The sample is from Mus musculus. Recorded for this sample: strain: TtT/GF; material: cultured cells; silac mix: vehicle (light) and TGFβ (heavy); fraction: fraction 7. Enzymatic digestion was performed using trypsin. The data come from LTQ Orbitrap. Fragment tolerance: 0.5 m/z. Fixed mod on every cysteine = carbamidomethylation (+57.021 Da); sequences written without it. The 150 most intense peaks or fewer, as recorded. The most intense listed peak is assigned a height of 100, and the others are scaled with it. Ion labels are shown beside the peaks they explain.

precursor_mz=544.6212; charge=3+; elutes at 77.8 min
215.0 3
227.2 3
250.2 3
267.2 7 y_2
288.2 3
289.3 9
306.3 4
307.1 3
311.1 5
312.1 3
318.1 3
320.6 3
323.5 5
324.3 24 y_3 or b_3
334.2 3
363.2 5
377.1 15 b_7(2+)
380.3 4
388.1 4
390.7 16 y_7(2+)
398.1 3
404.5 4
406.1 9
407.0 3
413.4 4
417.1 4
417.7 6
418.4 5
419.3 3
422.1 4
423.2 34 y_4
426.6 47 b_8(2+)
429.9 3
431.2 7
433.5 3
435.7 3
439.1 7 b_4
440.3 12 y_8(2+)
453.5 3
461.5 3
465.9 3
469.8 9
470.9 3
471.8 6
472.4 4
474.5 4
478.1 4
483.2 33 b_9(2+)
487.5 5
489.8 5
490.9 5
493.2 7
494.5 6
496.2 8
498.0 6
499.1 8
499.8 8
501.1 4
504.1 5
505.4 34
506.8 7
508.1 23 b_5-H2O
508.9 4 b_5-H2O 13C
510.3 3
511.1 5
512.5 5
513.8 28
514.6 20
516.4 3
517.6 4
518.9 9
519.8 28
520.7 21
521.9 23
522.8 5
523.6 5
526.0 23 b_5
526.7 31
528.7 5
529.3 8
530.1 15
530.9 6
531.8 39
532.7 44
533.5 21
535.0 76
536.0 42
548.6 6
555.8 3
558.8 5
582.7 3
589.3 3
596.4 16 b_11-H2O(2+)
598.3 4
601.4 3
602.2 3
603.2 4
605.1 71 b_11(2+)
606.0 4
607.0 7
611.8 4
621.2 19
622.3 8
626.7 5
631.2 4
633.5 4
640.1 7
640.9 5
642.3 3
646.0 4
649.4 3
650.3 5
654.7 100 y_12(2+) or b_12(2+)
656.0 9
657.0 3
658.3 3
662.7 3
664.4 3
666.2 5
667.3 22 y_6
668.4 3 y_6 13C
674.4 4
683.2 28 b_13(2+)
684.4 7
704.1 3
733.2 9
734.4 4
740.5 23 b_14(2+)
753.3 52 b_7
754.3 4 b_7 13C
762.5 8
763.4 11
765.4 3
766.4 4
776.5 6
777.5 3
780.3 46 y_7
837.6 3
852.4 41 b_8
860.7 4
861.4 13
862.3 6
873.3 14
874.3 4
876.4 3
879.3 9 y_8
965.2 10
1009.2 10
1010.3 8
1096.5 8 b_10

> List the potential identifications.
DHADSNIVIMLVGNK[Label:13C(6)]
Certainty: 0.99

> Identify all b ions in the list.
b4, b5, b7, b8, b9, b10, b11, b13 and b14.